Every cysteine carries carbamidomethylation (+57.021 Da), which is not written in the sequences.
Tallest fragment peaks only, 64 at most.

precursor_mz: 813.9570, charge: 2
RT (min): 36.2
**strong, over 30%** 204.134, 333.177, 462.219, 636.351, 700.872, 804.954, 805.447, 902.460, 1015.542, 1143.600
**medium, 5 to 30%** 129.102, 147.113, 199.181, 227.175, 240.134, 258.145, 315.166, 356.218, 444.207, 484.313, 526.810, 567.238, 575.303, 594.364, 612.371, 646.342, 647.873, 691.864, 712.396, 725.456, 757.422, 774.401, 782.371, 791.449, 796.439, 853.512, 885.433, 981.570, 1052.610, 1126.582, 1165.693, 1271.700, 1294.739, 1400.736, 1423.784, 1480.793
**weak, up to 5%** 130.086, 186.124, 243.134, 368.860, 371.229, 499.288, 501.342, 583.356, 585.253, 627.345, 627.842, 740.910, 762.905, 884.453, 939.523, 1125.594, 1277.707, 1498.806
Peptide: LLEKQLQQALEEGK, confident
PTMs: none | Theoretical neutral mass: 1625.8988 Da | Error: +0.4 ppm | Precursor neutral mass: 1625.899 Da
Annotated peaks: precursor-NH3++ at 805.45 | y12++ at 700.87 | y11++ at 636.35 | y10 at 1143.60 | y2 at 204.13 | y9 at 1015.54 | y3 at 333.18 | precursor-H2O++ at 804.95 | y4 at 462.22 | y8 at 902.46 | b5 at 612.37 | b6 at 725.46 | y7 at 774.40 | b2 at 227.18 | y6 at 646.34 | y5 at 575.30 | b7 at 853.51 | internal EK-H2O at 240.13 | b3 at 356.22 | b11 at 1294.74 | y13++ at 757.42 | b10 at 1165.69 | b12 at 1423.78 | y1-H2O at 129.10 | b4 at 484.31 | a2 at 199.18 | internal EK at 258.15 | b8 at 981.57 | y3-H2O at 315.17 | y11 at 1271.70 | y12 at 1400.74 | y12-H2O++ at 691.86 | b9 at 1052.61 | y1 at 147.11 | y10-NH3 at 1126.58 | b5-H2O at 594.36 | y8-NH3 at 885.43 | b11++ at 647.87 | y4-H2O at 444.21 | b9++ at 526.81 | b13 at 1480.79 | b12++ at 712.40 | y2-H2O at 186.12 | b13++ at 740.91 | b10++ at 583.36 | y11-NH3++ at 627.84 | y10-H2O at 1125.59 | internal LEK at 371.23 | y1-NH3 at 130.09 | b11-NH3 at 1277.71 | internal LEKQ at 499.29 | internal LE at 243.13 | y11-H2O++ at 627.35 | y8-H2O at 884.45

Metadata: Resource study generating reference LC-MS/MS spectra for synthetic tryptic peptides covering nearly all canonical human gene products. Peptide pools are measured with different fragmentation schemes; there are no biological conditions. The sample: run type: standard. Fragmentation mode: HCD. The sample consists of synthetic peptides.